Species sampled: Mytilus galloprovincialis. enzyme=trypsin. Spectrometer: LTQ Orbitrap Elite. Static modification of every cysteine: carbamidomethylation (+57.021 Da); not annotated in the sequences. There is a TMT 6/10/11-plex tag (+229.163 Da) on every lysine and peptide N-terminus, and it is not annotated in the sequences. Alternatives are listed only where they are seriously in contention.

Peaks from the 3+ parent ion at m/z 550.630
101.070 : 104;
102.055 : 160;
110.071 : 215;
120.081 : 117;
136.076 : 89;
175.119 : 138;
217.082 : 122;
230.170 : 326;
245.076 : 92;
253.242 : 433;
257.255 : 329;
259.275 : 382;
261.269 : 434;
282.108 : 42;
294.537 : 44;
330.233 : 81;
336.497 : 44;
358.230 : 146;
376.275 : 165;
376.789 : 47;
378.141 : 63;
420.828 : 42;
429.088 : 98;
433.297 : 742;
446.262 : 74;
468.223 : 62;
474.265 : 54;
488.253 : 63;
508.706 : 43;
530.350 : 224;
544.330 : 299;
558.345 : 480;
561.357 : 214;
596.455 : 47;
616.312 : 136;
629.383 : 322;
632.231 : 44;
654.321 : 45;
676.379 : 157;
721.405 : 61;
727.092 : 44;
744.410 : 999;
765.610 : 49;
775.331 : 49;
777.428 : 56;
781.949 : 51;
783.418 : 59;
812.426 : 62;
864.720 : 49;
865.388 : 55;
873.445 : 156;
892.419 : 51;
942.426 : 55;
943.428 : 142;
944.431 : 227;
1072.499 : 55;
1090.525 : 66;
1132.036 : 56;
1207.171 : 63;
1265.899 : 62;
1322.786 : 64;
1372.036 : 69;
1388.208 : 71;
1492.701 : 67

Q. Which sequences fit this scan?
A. QSIADETDQGK [99%]

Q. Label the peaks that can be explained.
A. 744.410 (b5) | 433.297 (y2) | 558.345 (b3) | 230.170 (intact tag) | 629.383 (b4) | 544.330 (y3-NH3) | 530.350 (a3) | 561.357 (y3) | 376.275 (y1) | 102.055 (immonium E) | 676.379 (y4) | 873.445 (b6) | 358.230 (b1) | 217.082 (int(TD)) | 101.070 (immonium Q) | 245.076 (int(DE)) | 330.233 (a1) | 777.428 (y5) | 1072.499 (b8-NH3)

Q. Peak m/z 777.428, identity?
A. m/z: 777.428 | Ion: y5 | Description: the last 5 residues (TDQGK), charge 1+

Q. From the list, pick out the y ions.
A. y1, y2, y3, y4 and y5.